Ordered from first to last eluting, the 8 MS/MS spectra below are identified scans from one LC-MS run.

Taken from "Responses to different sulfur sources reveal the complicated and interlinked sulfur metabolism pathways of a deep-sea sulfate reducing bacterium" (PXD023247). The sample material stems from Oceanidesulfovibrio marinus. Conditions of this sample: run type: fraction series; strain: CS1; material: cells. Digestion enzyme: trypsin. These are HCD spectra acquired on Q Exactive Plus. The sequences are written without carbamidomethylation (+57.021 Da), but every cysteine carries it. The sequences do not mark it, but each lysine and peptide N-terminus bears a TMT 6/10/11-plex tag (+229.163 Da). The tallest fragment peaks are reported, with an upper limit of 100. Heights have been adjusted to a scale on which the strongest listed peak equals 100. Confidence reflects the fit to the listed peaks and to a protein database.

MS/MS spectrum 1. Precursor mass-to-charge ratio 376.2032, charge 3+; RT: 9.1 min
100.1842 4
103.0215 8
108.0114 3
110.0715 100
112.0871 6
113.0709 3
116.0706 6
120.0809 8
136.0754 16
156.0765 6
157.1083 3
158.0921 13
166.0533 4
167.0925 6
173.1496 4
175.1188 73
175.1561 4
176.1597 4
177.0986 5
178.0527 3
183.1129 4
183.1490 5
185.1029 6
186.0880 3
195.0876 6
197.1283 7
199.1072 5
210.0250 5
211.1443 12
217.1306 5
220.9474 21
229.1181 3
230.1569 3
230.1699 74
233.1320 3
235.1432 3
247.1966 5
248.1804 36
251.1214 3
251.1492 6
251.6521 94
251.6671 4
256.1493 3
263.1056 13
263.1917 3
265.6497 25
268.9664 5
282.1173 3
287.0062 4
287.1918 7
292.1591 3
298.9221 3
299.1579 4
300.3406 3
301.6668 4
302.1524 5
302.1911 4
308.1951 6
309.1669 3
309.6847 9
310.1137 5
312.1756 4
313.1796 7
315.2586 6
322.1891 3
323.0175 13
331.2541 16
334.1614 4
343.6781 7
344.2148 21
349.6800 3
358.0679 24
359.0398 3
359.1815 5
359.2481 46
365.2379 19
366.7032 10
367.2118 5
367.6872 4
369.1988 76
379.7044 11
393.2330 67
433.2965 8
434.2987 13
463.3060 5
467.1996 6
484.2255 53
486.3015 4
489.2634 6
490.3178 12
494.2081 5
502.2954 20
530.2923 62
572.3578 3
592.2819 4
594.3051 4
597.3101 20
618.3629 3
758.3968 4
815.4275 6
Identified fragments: 110.0715 -> H immonium; 369.1988 -> y3; 230.1699 -> intact tag; 175.1188 -> y1; 393.2330 -> b1; 530.2923 -> b2; 484.2255 -> y4; 265.6497 -> b2 2+; 502.2954 -> a2; 597.3101 -> y5; 365.2379 -> a1; 136.0754 -> Y immonium; 158.0921 -> y1-NH3; 379.7044 -> b4 2+; 251.1492 -> internal HL; 112.0871 -> R-NH3 immonium; 167.0925 -> internal GH-CO; 467.1996 -> y4-NH3; 185.1029 -> y3 2+; 195.0876 -> internal GH; 815.4275 -> b5; 310.1137 -> internal DGH; 312.1756 -> y2; 299.1579 -> y5 2+; 367.6872 -> y6 2+; 758.3968 -> b4; 322.1891 -> b3 2+; 157.1083 -> y1-H2O; 229.1181 -> internal LD
Best match: YHLDGHR [0.99]
Cleavages seen: 6 of 6
Observed mass: 1125.588 Da

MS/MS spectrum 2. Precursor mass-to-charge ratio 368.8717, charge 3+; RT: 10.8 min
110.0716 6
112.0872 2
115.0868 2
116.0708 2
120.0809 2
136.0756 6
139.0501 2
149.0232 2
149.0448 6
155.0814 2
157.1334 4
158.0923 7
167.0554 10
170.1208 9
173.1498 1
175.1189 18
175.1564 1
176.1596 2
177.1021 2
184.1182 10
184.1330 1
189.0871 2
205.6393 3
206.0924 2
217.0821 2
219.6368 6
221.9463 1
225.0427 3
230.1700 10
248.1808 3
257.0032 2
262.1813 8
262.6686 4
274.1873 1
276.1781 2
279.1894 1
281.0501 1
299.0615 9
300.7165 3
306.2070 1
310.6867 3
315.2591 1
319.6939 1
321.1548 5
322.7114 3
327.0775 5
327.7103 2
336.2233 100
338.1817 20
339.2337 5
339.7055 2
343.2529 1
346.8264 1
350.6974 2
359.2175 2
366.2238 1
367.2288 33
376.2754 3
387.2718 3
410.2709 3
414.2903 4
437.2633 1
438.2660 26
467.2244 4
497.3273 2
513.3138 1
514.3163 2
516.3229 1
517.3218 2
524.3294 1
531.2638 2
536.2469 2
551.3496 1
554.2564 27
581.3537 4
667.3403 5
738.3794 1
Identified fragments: 367.2288 -> b1; 554.2564 -> y4; 438.2660 -> b2; 338.1817 -> y2; 175.1189 -> y1; 184.1182 -> b1 2+; 230.1700 -> intact tag; 158.0923 -> y1-NH3; 219.6368 -> b2 2+; 110.0716 -> H immonium; 136.0756 -> Y immonium; 339.2337 -> a1; 321.1548 -> y2-NH3; 667.3403 -> y5; 467.2244 -> y3; 410.2709 -> a2; 310.6867 -> b4-H2O 2+; 217.0821 -> internal SE; 112.0872 -> R-NH3 immonium; 189.0871 -> internal SE-CO; 536.2469 -> y4-H2O; 276.1781 -> b3 2+; 738.3794 -> y6; 319.6939 -> b4 2+; 551.3496 -> b3
Best match: HALSEYR [0.99]
Cleavages seen: 6 of 6
Observed mass: 1103.593 Da

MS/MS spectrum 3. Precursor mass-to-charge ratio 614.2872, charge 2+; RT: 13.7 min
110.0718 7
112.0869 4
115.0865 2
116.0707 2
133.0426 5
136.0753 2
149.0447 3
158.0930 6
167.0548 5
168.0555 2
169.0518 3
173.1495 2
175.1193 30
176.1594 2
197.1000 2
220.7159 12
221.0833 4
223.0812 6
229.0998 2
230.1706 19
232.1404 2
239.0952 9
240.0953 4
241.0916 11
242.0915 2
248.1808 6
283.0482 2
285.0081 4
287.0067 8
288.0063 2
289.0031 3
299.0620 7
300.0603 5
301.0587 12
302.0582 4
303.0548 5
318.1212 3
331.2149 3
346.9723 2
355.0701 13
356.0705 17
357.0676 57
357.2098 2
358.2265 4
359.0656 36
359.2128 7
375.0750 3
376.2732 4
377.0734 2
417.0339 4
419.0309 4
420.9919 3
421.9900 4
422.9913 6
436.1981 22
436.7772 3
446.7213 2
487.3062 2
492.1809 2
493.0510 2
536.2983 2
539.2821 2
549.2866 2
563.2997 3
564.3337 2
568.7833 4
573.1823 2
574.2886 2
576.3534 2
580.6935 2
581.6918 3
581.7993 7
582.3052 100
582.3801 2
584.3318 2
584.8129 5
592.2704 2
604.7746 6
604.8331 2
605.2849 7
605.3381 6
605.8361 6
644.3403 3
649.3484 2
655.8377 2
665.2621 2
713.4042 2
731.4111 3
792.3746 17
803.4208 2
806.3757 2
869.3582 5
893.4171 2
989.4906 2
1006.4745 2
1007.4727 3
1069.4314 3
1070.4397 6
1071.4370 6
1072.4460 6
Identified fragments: 175.1193 -> y1; 436.1981 -> y3; 230.1706 -> intact tag; 792.3746 -> b6; 605.2849 -> prec-H2O 2+; 359.2128 -> b1; 158.0930 -> y1-NH3; 869.3582 -> y8; 133.0426 -> C(cam) immonium; 112.0869 -> R-NH3 immonium; 318.1212 -> y2-NH3; 563.2997 -> b3; 331.2149 -> a1; 665.2621 -> y6; 893.4171 -> b7
Best match: EGFGGDTCR [0.95]
Cleavages seen: 5 of 8
Observed mass: 1226.560 Da

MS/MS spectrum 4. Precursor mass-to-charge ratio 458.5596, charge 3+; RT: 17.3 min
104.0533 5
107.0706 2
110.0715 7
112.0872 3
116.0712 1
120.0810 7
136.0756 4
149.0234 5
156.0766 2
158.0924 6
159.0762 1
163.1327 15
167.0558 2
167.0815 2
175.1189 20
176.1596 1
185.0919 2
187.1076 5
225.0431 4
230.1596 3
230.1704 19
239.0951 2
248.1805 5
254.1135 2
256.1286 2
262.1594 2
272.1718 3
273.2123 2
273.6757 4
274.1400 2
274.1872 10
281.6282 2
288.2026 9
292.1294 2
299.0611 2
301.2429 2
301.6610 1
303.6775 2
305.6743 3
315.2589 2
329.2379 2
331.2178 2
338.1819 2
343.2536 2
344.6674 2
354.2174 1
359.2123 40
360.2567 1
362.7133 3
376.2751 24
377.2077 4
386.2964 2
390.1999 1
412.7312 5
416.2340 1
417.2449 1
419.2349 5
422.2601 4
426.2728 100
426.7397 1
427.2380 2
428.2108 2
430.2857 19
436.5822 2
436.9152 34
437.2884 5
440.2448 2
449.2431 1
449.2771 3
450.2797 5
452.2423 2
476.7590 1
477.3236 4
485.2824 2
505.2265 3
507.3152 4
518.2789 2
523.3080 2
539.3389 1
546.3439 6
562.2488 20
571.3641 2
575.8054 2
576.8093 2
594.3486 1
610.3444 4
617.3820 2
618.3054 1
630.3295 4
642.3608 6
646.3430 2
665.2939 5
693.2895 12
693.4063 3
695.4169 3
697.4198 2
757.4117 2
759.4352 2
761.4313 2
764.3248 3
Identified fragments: 376.2751 -> y1; 562.2488 -> b3; 230.1704 -> intact tag; 693.2895 -> b4; 546.3439 -> y3-CH4SO; 104.0533 -> M immonium; 665.2939 -> a4; 273.6757 -> y3-CH4SO 2+; 610.3444 -> y3; 505.2265 -> b2; 305.6743 -> y3 2+; 230.1596 -> y2-CH4SO 2+; 764.3248 -> b5; 523.3080 -> y2; 262.1594 -> y2 2+; 617.3820 -> y4-CH4SO; 390.1999 -> b1
Best match: CDGMASM(+15.99)K [0.90]
Cleavages seen: 7 of 7
Observed mass: 1372.657 Da

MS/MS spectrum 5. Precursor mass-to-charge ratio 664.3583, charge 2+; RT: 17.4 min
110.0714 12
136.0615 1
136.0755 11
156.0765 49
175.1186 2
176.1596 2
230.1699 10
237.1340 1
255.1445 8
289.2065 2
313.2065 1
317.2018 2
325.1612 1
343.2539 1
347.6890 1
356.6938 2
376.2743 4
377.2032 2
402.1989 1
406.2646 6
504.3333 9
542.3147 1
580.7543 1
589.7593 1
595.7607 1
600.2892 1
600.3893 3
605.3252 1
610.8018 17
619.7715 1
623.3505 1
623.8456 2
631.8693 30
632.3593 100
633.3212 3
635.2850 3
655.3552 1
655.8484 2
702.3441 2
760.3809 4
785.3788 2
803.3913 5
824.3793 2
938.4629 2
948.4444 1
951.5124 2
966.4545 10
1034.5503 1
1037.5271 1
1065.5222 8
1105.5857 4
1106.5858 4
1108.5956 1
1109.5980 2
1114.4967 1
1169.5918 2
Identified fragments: 632.3593 -> prec-CH4SO 2+; 230.1699 -> intact tag; 504.3333 -> y2; 760.3809 -> b5-CH4SO; 376.2743 -> y1; 655.8484 -> prec-NH3 2+; 824.3793 -> b5; 377.2032 -> b1; 951.5124 -> y6; 655.3552 -> prec-H2O 2+
Best match: M(+15.99)FANDQK [0.90]
Cleavages seen: 3 of 6
Observed mass: 1326.702 Da

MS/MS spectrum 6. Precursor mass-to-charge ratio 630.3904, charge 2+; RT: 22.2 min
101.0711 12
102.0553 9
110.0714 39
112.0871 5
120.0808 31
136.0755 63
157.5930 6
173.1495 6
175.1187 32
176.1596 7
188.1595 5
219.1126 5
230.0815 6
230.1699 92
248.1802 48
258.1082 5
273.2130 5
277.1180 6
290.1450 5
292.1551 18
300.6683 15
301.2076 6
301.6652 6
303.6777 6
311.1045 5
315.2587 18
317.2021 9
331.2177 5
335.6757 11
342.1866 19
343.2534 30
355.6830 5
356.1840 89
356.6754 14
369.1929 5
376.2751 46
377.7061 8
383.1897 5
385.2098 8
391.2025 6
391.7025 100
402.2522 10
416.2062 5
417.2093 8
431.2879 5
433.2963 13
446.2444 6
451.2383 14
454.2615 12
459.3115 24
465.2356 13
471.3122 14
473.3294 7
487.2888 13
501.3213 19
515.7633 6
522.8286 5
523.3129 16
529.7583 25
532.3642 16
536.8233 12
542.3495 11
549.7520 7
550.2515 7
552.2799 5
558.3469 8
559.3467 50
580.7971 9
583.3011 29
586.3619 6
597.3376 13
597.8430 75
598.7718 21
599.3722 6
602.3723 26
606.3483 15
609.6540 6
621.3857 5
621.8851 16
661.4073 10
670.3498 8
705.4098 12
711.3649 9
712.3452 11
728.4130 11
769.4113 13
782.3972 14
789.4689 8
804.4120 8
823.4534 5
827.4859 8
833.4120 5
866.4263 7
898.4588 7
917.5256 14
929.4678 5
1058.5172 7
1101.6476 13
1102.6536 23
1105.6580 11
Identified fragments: 230.1699 -> intact tag; 376.2751 -> y1; 343.2534 -> b1; 315.2587 -> a1; 532.3642 -> y3; 917.5256 -> y6; 471.3122 -> b2; 433.2963 -> y2; 101.0711 -> Q immonium; 728.4130 -> b4; 661.4073 -> y4; 102.0553 -> E immonium; 827.4859 -> b5; 789.4689 -> y5; 599.3722 -> b3; 621.3857 -> prec-H2O 2+
Best match: IQQEVGK [0.90]
Cleavages seen: 6 of 6
Observed mass: 1258.766 Da
Likely co-fragmented peptide: SHEQAFEYM(+15.99)M(+15.99)K [z=3] - 454.2615 -> b2; 523.3129 -> y2; 583.3011 -> b3; 670.3498 -> y3; 711.3649 -> b4; 782.3972 -> b5; 833.4120 -> y4; 929.4678 -> b6

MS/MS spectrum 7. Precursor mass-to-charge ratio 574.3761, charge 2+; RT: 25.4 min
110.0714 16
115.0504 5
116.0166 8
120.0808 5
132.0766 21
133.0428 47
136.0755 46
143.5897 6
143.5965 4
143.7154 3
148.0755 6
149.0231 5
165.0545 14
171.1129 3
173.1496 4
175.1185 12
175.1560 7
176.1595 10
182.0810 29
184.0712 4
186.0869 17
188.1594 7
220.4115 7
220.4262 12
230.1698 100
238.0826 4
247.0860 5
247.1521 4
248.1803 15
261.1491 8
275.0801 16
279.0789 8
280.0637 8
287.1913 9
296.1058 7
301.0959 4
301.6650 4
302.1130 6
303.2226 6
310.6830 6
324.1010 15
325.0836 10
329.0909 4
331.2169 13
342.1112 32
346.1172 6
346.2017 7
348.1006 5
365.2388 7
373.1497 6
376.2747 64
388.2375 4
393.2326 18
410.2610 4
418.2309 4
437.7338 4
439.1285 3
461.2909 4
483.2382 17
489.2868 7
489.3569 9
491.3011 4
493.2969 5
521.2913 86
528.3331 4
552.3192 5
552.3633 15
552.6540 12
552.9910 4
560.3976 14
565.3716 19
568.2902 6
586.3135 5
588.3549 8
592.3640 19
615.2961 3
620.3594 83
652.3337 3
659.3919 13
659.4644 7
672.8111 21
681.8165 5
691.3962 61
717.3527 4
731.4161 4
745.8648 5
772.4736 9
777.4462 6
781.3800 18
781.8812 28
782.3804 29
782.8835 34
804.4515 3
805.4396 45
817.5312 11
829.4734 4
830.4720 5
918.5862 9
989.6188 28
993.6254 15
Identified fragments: 230.1698 -> intact tag; 376.2747 -> y1; 565.3716 -> prec-H2O 2+; 560.3976 -> y3; 331.2169 -> b1; 659.3919 -> b5; 817.5312 -> y6; 489.3569 -> y2; 772.4736 -> b6; 588.3549 -> b4; 659.4644 -> y4; 489.2868 -> b3; 303.2226 -> a1; 388.2375 -> b2; 461.2909 -> a3
Best match: TGTVALK [0.90]
Cleavages seen: 6 of 6
Observed mass: 1146.738 Da

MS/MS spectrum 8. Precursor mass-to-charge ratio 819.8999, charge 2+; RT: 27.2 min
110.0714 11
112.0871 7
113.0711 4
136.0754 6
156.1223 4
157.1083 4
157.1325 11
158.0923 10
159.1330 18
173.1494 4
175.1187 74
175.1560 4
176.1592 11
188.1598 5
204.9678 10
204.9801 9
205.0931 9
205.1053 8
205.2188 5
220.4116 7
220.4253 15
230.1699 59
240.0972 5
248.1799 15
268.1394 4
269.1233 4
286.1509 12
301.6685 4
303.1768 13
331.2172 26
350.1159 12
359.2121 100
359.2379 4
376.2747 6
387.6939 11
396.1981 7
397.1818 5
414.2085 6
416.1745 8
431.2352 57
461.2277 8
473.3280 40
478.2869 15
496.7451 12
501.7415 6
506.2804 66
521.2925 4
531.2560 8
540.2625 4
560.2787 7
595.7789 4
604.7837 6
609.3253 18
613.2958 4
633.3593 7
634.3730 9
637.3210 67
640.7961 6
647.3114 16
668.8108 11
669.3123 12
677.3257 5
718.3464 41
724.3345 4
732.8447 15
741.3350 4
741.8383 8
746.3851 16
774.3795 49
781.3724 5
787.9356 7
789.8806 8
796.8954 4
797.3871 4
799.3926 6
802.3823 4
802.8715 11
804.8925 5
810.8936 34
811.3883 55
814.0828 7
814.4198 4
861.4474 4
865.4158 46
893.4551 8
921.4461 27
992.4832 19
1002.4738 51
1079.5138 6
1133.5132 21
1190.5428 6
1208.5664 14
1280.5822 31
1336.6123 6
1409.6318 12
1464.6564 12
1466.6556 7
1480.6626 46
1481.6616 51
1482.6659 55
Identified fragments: 359.2121 -> b1; 175.1187 -> y1; 637.3210 -> b3; 506.2804 -> b2; 230.1699 -> intact tag; 431.2352 -> y3; 811.3883 -> prec-NH3 2+; 1002.4738 -> y8; 774.3795 -> b4; 865.4158 -> y7; 718.3464 -> y6; 810.8936 -> prec-H2O 2+; 1280.5822 -> y10; 921.4461 -> b5; 331.2172 -> a1; 1133.5132 -> y9; 992.4832 -> b6; 609.3253 -> a3; 647.3114 -> y5; 746.3851 -> a4; 478.2869 -> a2; 732.8447 -> b10 2+; 1208.5664 -> b8; 303.1768 -> y2; 286.1509 -> y2-NH3; 669.3123 -> b9 2+ M+1; 496.7451 -> b6 2+; 110.0714 -> H immonium; 668.8108 -> b9 2+; 158.0923 -> y1-NH3; 893.4551 -> a5; 531.2560 -> b7-H2O 2+; 416.1745 -> internal FMH; 461.2277 -> b5 2+; 560.2787 -> y4; 112.0871 -> R-NH3 immonium; 1336.6123 -> b9; 414.2085 -> y3-NH3; 1079.5138 -> b7; 640.7961 -> y10 2+; 604.7837 -> b8 2+; 1190.5428 -> b8-H2O; 501.7415 -> y8 2+; 540.2625 -> b7 2+; 724.3345 -> b10-NH3 2+; 595.7789 -> b8-H2O 2+; 157.1083 -> y1-H2O
Best match: EFMHFASEQQR [0.99]
Cleavages seen: 10 of 10
Observed mass: 1637.785 Da